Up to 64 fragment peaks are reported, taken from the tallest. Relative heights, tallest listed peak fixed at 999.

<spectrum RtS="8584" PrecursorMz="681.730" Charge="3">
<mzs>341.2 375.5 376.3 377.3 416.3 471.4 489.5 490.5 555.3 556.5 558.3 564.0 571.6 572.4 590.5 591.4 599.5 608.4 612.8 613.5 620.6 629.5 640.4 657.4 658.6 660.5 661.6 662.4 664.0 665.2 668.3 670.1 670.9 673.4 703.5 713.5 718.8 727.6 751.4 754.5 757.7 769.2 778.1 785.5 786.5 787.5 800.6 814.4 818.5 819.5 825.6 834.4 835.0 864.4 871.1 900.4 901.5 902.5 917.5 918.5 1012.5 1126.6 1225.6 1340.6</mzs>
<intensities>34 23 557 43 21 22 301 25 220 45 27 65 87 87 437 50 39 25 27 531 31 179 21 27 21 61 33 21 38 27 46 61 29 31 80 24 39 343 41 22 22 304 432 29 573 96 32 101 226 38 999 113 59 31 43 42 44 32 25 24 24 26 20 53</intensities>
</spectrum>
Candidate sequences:
  (tmt)-QTVDIPENVDITLK(tmt): 0.99
Formula: C85[13C]8H157N19[15N]2O29
Calculated mass: 2042.1665 Da
Backbone bonds with an ion: 10 of 13
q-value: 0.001
Source protein: Large ribosomal subunit protein uL6 (RPL9, P32969)
Protein's organism: Homo sapiens
Measured neutral mass: 2042.168 Da
Order not fixed by the main ion series: Q1-V3, P6-E7
Marked peaks:
825.6 → b(13)-H2O^2
786.5 → b(5)
376.3 → y(1)
613.5 → b(9)^2
590.5 → y(3)
778.1 → b(12)^2
727.6 → b(11)^2
769.2 → b(12)-H2O^2
489.5 → y(2)
818.5 → y(5)
555.3 → b(8)-H2O^2 or b(8)-NH3^2
629.5 → y(9)^2
834.4 → b(13)^2 or y(13)-H2O^2
787.5 → b(5) isotope
703.5 → y(4)
564.0 → b(8)^2
1340.6 → b(10)
591.4 → y(3) isotope
377.3 → y(1) isotope
819.5 → y(5) isotope
800.6 → y(5)-H2O
673.4 → b(4)
558.3 → b(3)
1126.6 → b(8)
490.5 → y(2) isotope
1012.5 → b(7)
471.4 → y(2)-H2O

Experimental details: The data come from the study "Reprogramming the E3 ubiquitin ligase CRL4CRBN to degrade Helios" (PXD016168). Sample source (organism): Homo sapiens. Proteolysis: trypsin. Fragmentation: CID; instrument: Orbitrap Fusion Lumos. Fragment tolerance: 0.5 m/z.